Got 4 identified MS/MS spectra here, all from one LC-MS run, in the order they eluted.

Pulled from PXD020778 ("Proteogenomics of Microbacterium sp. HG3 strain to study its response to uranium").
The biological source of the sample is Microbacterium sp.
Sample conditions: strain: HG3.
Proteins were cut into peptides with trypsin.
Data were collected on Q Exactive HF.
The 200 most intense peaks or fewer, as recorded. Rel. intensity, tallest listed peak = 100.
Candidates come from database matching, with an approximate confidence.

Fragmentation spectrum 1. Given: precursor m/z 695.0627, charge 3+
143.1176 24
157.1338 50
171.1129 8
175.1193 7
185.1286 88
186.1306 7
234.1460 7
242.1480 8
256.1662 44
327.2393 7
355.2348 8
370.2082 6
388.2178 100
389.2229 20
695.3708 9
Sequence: LAAVIEDVRGTLSAVSIPGSK
Probability correct: 0.90
Precursor error: -1.1 ppm
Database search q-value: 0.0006
Order taken from the database: L1-A2, I5-I17, P18-G19, S20-K21
Annotated peaks: int. AV-CO at 143.1176 | a2 at 157.1338 | int. AV at 171.1129 | b2 at 185.1286 | b2 M+1 at 186.1306 | y2 at 234.1460 | y5-H2O++ at 242.1480 | b3 at 256.1662 | a4 at 327.2393 | b4 at 355.2348 | y4-H2O at 370.2082 | y4 at 388.2178 | y4 M+1 at 389.2229

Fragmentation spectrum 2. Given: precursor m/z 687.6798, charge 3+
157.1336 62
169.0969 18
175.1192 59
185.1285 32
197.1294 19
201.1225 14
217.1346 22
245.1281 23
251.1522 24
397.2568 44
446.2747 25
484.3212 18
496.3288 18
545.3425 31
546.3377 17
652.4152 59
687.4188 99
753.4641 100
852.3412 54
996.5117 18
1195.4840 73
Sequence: FPVYDDDLDDITGVVHLK
Probability correct: 0.90
Precursor error: +3.6 ppm
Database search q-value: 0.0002
Order taken from the database: F1-P2, V3-D7, L8-D10, G13-V14, H16-K18
Annotated peaks: int. PV at 197.1294 | a2 at 217.1346 | b2 at 245.1281 | int. HL at 251.1522 | y3 at 397.2568 | y4 at 496.3288 | y6 at 652.4152 | y7 at 753.4641 | b7 at 852.3412 | b10 at 1195.4840

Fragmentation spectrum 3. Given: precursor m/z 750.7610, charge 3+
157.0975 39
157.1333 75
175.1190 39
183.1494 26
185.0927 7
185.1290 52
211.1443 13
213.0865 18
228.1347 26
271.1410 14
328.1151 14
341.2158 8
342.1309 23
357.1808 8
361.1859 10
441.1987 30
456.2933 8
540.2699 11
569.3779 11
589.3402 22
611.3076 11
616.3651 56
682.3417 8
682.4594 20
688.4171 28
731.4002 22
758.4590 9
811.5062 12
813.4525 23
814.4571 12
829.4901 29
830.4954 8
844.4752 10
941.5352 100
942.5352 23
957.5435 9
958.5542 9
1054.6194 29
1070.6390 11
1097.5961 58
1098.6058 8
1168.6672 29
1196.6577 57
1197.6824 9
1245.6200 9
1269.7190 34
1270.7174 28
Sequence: RSLVLLENDGVLPLDPTSALK
Probability correct: 0.99
Precursor error: -0.9 ppm
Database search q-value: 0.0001
Order taken from the database: R1-V4, N8-G10, P16-K21
Annotated peaks: b4 at 456.2933 | b5 at 569.3779 | int. PLDPTS at 611.3076 | y6 at 616.3651 | b6 at 682.4594 | y7 at 731.4002 | b7 at 811.5062 | y8 at 844.4752 | y9 at 941.5352 | y9 M+1 at 942.5352 | y10 at 1054.6194 | b10 at 1097.5961 | b10 M+1 at 1098.6058 | a11 at 1168.6672 | b11 at 1196.6577

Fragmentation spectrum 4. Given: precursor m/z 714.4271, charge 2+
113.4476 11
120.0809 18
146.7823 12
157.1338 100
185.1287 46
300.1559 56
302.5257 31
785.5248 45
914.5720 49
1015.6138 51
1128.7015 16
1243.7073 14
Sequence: AIDLTEALLLLSR
Probability correct: 0.90
Precursor error: +0.1 ppm
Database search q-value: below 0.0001
Order taken from the database: A1-I2, A7-R13
Annotated peaks: a2 at 157.1338 | b2 at 185.1287 | b3 at 300.1559 | y7 at 785.5248 | y8 at 914.5720 | y9 at 1015.6138 | y10 at 1128.7015